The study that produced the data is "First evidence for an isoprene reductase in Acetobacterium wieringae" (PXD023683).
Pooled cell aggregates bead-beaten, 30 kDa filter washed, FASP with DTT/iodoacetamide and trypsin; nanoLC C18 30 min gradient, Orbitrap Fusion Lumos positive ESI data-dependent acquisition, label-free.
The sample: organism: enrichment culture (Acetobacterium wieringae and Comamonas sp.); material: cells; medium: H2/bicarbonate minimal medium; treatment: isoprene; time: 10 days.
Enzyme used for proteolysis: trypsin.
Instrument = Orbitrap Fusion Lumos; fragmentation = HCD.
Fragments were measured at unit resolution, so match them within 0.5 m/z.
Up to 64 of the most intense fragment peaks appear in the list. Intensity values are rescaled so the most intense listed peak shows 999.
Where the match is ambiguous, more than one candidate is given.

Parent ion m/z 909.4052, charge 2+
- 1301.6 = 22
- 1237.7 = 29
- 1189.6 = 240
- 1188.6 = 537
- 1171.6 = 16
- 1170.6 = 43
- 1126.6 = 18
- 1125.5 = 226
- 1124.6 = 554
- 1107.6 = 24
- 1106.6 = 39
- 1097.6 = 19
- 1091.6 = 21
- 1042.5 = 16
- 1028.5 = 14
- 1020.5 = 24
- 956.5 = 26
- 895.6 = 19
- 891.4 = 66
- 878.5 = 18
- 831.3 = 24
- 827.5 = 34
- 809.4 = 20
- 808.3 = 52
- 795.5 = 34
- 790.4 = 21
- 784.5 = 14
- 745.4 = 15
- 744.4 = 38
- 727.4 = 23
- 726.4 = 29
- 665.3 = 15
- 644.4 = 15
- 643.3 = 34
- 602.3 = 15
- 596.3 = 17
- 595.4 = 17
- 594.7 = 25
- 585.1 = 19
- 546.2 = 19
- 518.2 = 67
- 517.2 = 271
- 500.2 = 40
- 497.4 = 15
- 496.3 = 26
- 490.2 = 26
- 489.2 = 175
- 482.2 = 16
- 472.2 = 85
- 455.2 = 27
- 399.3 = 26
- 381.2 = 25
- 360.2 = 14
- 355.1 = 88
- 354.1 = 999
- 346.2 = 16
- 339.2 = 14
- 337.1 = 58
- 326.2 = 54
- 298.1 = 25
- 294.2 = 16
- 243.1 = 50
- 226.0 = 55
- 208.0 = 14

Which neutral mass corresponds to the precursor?
In daltons, 1816.796, from (m/z − 1.00728) × 2.

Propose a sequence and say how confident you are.
[-17.0265]-QNQYIPAETM[+15.9949]FDSFK
Est. probability: 99%

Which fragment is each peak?
  226.0 b(2)
  294.2 y(2)
  326.2 a(3)
  337.1 b(3)-NH3
  354.1 b(3)
  355.1 b(3) 13C
  381.2 y(3)
  489.2 a(4)
  496.3 y(4)
  500.2 b(4)-NH3
  517.2 b(4)
  518.2 b(4) 13C
  594.7 y(10)++
  643.3 y(5)
  644.4 y(5) 13C
  727.4 b(6)
  790.4 y(6)
  891.4 y(7)
  1020.5 y(8)
  1028.5 b(9)
  1091.6 y(9)
  1170.6 y(10)-H2O
  1188.6 y(10)
  1189.6 y(10) 13C
  1301.6 y(11)

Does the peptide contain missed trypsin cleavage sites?
No missed sites.

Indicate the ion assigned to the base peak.
The ion at m/z 354.1 is b(3), corresponding to the first 3 residues (QNQ), charge 1+.

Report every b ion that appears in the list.
b2, b3, b4, b6 and b9.

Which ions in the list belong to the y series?
y2, y3, y4, y5, y6, y7, y8, y9, y10 and y11.